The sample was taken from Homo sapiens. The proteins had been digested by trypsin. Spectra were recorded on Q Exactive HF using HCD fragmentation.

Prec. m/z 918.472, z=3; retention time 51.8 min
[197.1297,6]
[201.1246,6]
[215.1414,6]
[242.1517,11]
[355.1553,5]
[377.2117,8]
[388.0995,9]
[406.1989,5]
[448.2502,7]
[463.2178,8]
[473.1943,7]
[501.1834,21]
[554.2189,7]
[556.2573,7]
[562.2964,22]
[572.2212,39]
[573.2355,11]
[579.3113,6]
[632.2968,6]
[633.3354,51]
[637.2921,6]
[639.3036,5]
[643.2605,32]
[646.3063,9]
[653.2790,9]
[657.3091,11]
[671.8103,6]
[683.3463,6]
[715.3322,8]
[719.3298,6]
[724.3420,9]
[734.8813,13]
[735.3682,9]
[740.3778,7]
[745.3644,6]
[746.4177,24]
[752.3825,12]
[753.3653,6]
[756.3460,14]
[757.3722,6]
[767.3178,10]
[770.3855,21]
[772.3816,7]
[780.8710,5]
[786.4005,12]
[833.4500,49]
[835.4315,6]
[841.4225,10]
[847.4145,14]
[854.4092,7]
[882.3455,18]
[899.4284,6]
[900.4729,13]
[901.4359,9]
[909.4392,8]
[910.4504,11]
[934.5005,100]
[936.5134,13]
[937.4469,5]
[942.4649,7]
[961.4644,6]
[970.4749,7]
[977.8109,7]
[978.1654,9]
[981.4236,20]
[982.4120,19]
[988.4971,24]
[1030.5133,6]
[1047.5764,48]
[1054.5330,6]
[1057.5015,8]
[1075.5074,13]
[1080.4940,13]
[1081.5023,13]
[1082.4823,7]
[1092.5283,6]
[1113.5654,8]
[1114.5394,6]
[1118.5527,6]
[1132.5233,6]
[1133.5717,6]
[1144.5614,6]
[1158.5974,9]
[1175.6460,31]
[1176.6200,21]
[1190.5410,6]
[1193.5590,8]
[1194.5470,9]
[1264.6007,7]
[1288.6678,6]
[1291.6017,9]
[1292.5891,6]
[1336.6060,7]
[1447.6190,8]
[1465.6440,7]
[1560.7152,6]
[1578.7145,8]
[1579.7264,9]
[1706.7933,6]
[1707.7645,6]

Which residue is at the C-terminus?
R, arginine.

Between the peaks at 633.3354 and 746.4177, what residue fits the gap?
Observed difference: 113.0823. Matching residue: leucine or isoleucine (L/I). Residue mass: 113.0841.

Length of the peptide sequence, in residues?
26 residues in total.

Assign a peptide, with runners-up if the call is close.
FAAEHTIFASN[Deamidated]TSSLQITSIANATTR, 0.98

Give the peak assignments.
y3: 377.2117
y4: 448.2502
y5: 562.2964
y6: 633.3354
y7: 746.4177
y8: 833.4500
y9: 934.5005
y10: 1047.5764
y11: 1175.6460
b5: 556.2573
b6: 657.3091
b7: 770.3855
b9: 988.4971
b10: 1075.5074
b11: 1190.5410
b12: 1291.6017
b12 2+: 646.3063
b14: 1465.6440
b15: 1578.7145
b16: 1706.7933
b17 2+: 910.4504
y11-NH3: 1158.5974
y11-H2O 2+: 579.3113
b7-H2O: 752.3825
b8-H2O: 899.4284
b9-H2O: 970.4749
b10-H2O: 1057.5015
b12-H2O 2+: 637.2921
b14-H2O 2+: 724.3420
b15-H2O: 1560.7152
b15-H2O 2+: 780.8710
b17-H2O 2+: 901.4359
b22-H2O 2+: 1144.5614
int. TI-H2O: 197.1297
int. SL: 201.1246
int. TI: 215.1414
int. LQ: 242.1517
b15 13C: 1579.7264

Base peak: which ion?
m/z 934.5005 is labelled y9, which refers to the last 9 residues (TSIANATTR), charge 1+.

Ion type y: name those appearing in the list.
y3, y4, y5, y6, y7, y8, y9, y10 and y11.

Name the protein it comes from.
Hydroxyacyl-coenzyme A dehydrogenase, mitochondrial (HADH, Q16836), residues 137 to 162.

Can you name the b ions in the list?
b5, b6, b7, b9, b10, b11, b12, b14, b15, b16 and b17.